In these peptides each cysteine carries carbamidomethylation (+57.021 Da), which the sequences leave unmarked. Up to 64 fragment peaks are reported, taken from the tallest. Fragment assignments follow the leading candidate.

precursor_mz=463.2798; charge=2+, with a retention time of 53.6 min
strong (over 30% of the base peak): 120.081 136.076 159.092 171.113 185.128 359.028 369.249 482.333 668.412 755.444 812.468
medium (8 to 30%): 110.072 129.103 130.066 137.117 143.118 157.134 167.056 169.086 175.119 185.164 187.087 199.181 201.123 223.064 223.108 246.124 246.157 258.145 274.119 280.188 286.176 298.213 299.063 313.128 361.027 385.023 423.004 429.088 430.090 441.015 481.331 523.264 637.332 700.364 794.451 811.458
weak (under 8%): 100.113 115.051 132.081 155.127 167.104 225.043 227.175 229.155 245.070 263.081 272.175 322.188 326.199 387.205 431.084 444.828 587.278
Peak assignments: [(185.128, "y1 +R[Label:13C(6)15N(4)]"), (298.213, "y2 +I"), (369.249, "y3 +A"), (482.333, "y4 +L"), (668.412, "y5 +W"), (755.444, "y6 +S"), (812.468, "y7 +G"), (171.113, "b2 +LG"), (258.145, "b3 +S"), (326.199, "y5-NH3^2"), (794.451, "y7-H2O"), (143.118, "a2"), (246.124, "internal-SW-CO"), (274.119, "internal-SW"), (387.205, "internal-SWL"), (159.092, "immonium W")]
Ranked matches:
1. LGSWLAIR[Label:13C(6)15N(4)] (firm)
Modified residues: a heavy SILAC label on R8; Bonds covered: 7 of 7; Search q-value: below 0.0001

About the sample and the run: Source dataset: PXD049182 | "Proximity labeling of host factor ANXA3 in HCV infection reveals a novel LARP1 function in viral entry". Conditions of this sample: organism: Homo sapiens; hepatitis C virus; strain: Huh7.5; material: cell lysate streptavidin pull-down; extract: biotinylated proteins, streptavidin enrichment, in-gel trypsin digest. Proteins were subjected to digestion with trypsin. The instrument was Q Exactive, and the fragmentation method was HCD.